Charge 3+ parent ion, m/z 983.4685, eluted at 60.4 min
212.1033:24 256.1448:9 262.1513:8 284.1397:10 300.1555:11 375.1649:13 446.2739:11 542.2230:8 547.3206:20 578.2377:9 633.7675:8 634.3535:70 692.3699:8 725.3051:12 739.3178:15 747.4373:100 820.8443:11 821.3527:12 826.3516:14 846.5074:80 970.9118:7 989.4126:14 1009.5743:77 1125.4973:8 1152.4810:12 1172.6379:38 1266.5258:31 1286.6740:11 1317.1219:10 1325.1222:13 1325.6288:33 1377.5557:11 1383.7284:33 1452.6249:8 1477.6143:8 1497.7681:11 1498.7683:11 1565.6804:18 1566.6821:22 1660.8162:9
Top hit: VAEPWEEFHYYNPNYYVLSTAISR - 0.99
Monoisotopic mass: 2947.3817 Da
Precursor error: +0.7 ppm
Cleavages seen: 14 of 23
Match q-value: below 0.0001
Observed mass: 2947.384 Da
Order not fixed by the main ion series: V1-E3, P4-H9, A21-I22, S23-R24
Matched peaks:
212.1033 24 internal NP
256.1448 9 internal PW-CO
262.1513 8 y2
284.1397 10 internal PW
300.1555 11 b3
375.1649 13 internal YNP
446.2739 11 y4
542.2230 8 internal EPWE
547.3206 20 y5
578.2377 9 internal HYYN
633.7675 8 n/a
634.3535 70 y6
692.3699 8 y12²⁺
725.3051 12 n/a
739.3178 15 n/a
747.4373 100 y7
820.8443 11 n/a
821.3527 12 n/a
826.3516 14 internal PWEEFH
846.5074 80 y8
970.9118 7 n/a
989.4126 14 n/a
1009.5743 77 y9
1125.4973 8 b9
1152.4810 12 n/a
1172.6379 38 y10
1266.5258 31 n/a
1286.6740 11 y11
1317.1219 10 n/a
1325.1222 13 y21²⁺
1325.6288 33 y21²⁺ isotope
1377.5557 11 n/a
1383.7284 33 y12
1452.6249 8 n/a
1477.6143 8 n/a
1497.7681 11 y13
1498.7683 11 y13 isotope
1565.6804 18 b12
1566.6821 22 b12 isotope
1660.8162 9 y14

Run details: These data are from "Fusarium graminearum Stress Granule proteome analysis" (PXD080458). Sample origin: Fusarium graminearum. Sample details: extract: stress granule-enriched fraction. Proteins were cut into peptides with trypsin. Instrument: Q Exactive.